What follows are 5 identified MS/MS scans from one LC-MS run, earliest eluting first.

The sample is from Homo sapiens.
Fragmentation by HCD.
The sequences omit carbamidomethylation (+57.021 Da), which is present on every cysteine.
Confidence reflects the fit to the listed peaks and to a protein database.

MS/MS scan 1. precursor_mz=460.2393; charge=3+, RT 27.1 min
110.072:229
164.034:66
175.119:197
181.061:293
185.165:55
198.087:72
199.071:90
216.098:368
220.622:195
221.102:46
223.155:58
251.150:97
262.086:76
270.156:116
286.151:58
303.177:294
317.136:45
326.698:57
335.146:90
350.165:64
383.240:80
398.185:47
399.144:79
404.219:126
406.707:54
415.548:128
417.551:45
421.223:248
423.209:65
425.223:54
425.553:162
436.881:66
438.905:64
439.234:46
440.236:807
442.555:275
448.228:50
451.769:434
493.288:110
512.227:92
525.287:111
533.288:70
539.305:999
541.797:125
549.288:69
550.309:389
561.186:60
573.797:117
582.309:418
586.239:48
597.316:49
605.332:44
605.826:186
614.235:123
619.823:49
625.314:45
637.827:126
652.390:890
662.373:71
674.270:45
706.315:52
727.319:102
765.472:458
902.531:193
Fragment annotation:
* 175.119 = y1 +R
* 303.177 = y2 +Q
* 440.236 = y3 +H
* 220.622 = y3++
* 539.305 = y4 +V
* 270.156 = y4++
* 652.390 = y5 +I
* 326.698 = y5++
* 765.472 = y6 +L
* 383.240 = y6++
* 902.531 = y7 +H
* 451.769 = y7++
* 525.287 = y8++ +M(+15.99)
* 582.309 = y9++ +N
* 216.098 = b2 +SQ
* 614.235 = b5 +NM(+15.99)H
* 727.319 = b6 +L
* 286.151 = y2-NH3
* 423.209 = y3-NH3
* 493.288 = y8-CH4SO++
* 550.309 = y9-CH4SO++
* 573.797 = y9-NH3++
* 637.827 = y10-NH3++
* 198.087 = b2-H2O
* 199.071 = b2-NH3
* 586.239 = a5
* 438.905 = precursor-CH4SO+++
* 223.155 = int(HL-CO)
* 251.150 = int(HL)
* 262.086 = int(NM(+15.99))
* 398.185 = int(M(+15.99)HL)
* 399.144 = int(NM(+15.99)H)
* 512.227 = int(NM(+15.99)HL)
* 110.072 = H immonium
Hits:
- SQNM(+15.99)HLIVHQR, very high

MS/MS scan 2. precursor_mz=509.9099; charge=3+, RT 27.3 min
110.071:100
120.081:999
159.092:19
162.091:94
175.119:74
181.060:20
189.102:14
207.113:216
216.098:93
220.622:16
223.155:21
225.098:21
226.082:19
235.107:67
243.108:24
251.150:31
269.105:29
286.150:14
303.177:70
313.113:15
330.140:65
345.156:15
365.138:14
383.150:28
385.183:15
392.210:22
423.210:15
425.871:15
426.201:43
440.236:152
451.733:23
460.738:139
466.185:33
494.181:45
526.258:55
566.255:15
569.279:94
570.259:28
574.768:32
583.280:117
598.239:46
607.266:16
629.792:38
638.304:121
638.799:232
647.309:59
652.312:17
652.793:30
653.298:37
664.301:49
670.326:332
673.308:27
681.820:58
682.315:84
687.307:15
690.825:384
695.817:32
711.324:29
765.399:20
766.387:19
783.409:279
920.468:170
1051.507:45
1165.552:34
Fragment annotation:
* 175.119 = y1 +R
* 303.177 = y2 +Q
* 440.236 = y3 +H
* 220.622 = y3++
* 569.279 = y4 +E
* 670.326 = y5 +T
* 783.409 = y6 +L
* 392.210 = y6++
* 920.468 = y7 +H
* 460.738 = y7++
* 1051.507 = y8 +M
* 526.258 = y8++
* 1165.552 = y9 +N
* 583.280 = y9++
* 647.309 = y10++ +Q
* 690.825 = y11++ +S
* 235.107 = b2 +FS
* 286.150 = y2-NH3
* 423.210 = y3-NH3
* 652.312 = y5-H2O
* 653.298 = y5-NH3
* 765.399 = y6-H2O
* 766.387 = y6-NH3
* 451.733 = y7-H2O++
* 574.768 = y9-NH3++
* 638.304 = y10-H2O++
* 638.799 = y10-NH3++
* 681.820 = y11-H2O++
* 682.315 = y11-NH3++
* 345.156 = b3-H2O
* 207.113 = a2
* 216.098 = int(SQ)
* 223.155 = int(HL-CO)
* 243.108 = int(QN)
* 251.150 = int(HL)
* 269.105 = int(MH)
* 330.140 = int(SQN)
* 383.150 = int(NMH)
* 110.071 = H immonium
* 120.081 = F immonium
Hits:
- FSQNMHLTEHQR, very high

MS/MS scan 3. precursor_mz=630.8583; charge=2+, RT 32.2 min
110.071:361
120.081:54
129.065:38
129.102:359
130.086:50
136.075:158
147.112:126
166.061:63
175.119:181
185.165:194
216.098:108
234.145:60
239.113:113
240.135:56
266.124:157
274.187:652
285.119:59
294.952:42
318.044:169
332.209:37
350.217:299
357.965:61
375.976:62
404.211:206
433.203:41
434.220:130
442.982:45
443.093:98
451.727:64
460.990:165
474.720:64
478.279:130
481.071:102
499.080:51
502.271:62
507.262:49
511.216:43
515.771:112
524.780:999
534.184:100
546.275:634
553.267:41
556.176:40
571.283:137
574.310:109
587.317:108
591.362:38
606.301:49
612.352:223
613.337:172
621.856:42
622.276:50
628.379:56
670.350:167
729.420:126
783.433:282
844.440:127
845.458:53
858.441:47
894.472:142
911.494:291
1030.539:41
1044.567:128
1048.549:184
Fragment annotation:
* 147.112 = y1 +K
* 434.220 = y4 +TGE
* 571.283 = y5 +H
* 670.350 = y6 +V
* 783.433 = y7 +I
* 911.494 = y8 +Q
* 1048.549 = y9 +H
* 524.780 = y9++
* 574.310 = y10++ +V
* 350.217 = b3 +IVH
* 478.279 = b4 +Q
* 591.362 = b5 +I
* 129.102 = y1-H2O
* 130.086 = y1-NH3
* 553.267 = y5-H2O
* 894.472 = y8-NH3
* 1030.539 = y9-H2O
* 515.771 = y9-H2O++
* 332.209 = b3-H2O
* 185.165 = a2
* 621.856 = precursor-H2O++
* 239.113 = int(HT)
* 266.124 = int(HQ)
* 110.071 = H immonium
Hits:
- IVHQIVHTGEK, very high

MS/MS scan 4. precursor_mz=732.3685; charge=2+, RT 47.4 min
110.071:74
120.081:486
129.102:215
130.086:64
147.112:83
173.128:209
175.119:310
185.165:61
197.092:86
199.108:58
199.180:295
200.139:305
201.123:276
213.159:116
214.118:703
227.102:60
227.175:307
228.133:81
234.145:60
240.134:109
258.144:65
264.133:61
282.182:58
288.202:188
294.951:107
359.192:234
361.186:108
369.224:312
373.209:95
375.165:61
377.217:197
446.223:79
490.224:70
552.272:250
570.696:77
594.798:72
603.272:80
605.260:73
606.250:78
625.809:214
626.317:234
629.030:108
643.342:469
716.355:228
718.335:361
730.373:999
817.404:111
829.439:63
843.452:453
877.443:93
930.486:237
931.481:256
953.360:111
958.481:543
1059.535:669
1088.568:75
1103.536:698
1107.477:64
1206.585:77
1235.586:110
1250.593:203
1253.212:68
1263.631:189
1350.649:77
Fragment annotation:
* 175.119 = y1 +R
* 288.202 = y2 +L
* 643.342 = y5 +PEE
* 730.373 = y6 +S
* 843.452 = y7 +I
* 958.481 = y8 +D
* 1059.535 = y9 +T
* 1206.585 = y10 +F
* 1263.631 = y11 +G
* 1350.649 = y12 +S
* 201.123 = b2 +IS
* 258.144 = b3 +G
* 626.317 = y5-NH3
* 594.798 = y10-H2O++
* 240.134 = b3-H2O
* 603.272 = b6-H2O
* 716.355 = b7-H2O
* 173.128 = a2
* 199.108 = int(PE-CO)
* 227.102 = int(PE)
* 120.081 = F immonium
Hits:
- ISGFTDISPEELR, high

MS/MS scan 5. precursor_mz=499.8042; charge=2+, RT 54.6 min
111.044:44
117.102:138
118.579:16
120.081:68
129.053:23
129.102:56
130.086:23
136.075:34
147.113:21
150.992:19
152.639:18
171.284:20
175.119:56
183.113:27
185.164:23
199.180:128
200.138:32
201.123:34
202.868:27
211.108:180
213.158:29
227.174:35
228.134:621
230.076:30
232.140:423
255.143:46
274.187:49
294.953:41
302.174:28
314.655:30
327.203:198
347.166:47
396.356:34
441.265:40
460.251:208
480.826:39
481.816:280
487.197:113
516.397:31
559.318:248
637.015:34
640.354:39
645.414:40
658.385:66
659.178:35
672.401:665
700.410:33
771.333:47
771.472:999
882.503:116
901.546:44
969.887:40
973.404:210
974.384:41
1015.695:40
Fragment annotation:
* 175.119 = y1 +R
* 232.140 = y2 +G
* 347.166 = y3 +D
* 460.251 = y4 +L
* 559.318 = y5 +V
* 672.401 = y6 +L
* 771.472 = y7 +V
* 228.134 = b2 +VQ
* 327.203 = b3 +V
* 882.503 = y8-NH3
* 441.265 = y8-H2O++
* 211.108 = b2-NH3
* 200.138 = a2
* 185.164 = int(VL-CO)
* 213.158 = int(VL)
Hits:
- VQVLVLDGR, very high